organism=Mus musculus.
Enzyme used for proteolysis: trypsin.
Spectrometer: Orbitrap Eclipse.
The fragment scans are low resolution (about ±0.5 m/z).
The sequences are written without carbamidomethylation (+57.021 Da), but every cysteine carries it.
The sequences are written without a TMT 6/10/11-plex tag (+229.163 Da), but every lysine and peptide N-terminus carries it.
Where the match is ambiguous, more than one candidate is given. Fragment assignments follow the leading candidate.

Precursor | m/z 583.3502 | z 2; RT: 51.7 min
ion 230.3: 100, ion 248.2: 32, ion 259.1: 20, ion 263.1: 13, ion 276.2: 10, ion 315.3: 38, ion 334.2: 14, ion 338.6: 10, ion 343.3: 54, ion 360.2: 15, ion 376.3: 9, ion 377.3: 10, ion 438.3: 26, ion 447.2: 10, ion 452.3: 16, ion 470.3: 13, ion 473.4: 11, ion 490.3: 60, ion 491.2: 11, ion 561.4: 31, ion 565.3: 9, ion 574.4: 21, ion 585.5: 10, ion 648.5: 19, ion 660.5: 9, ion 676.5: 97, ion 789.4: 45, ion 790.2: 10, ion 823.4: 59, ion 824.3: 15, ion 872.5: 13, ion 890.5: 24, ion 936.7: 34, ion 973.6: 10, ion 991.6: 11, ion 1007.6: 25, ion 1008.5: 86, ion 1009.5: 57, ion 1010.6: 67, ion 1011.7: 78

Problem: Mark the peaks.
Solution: 276.2 [y2], 377.3 [y3], 823.4 [y6], 343.3 [b1], 789.4 [b4], 890.5 [b5], 991.6 [b6], 259.1 [y2-NH3], 360.2 [y3-NH3], 872.5 [b5-H2O], 973.6 [b6-H2O], 315.3 [a1], 648.5 [a3], 490.3 [y4 or b2], 676.5 [b3 or y5], 574.4 [precursor-H2O 2+], 824.3 [y6 13C]

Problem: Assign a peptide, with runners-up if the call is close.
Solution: {"IFWLTTR": "high"}

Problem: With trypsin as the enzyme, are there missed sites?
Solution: None were missed.